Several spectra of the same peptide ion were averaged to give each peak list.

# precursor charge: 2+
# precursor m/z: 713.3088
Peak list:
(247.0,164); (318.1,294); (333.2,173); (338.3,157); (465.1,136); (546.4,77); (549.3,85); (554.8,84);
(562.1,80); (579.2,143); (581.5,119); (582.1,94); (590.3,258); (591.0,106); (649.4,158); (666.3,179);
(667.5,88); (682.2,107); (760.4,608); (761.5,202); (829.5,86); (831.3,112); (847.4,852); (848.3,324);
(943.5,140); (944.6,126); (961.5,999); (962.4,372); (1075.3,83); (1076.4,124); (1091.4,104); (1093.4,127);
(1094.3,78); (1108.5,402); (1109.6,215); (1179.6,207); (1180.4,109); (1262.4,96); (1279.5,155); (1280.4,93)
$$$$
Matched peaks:
- y2 +WK, 333.2
- y4 +SE, 549.3
- y6 +PN, 760.4
- y7 +S, 847.4
- y8 +N, 961.5
- y9 +F, 1108.5
- y9++, 554.8
- y10 +A, 1179.6
- y10++, 590.3
- b2 +DM, 247.0
- b3 +A, 318.1
- b4 +F, 465.1
- b5 +N, 579.2
- b6 +S, 666.3
- b10, 1093.4
- b11 +W, 1279.5
- y8-H2O, 943.5
- y9-NH3, 1091.4
- y10-H2O++, 581.5
- b5-NH3, 562.1
- b10-NH3, 1076.4
- b11-NH3, 1262.4
- y6 13C, 761.5
- y7 13C, 848.3
- y8 13C, 962.4
- b10 13C, 1094.3
- y9 13C, 1109.6
- y10 13C, 1180.4
- b11 13C, 1280.4
Suggested sequence: DMAFNSPNSEWK [high]
Mods: none; Molecular formula: C62H88N16O21S; Matched intensity: 85%; Bond coverage: 8 of 11; Source protein: AsmA family protein YicH (yicH, P31433); Order not fixed by the main ion series: D1-M2, P7-N8, S9-E10

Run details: Organism of origin: Escherichia coli. Fragmentation = CID. The fragment scans are low resolution (about ±0.5 m/z).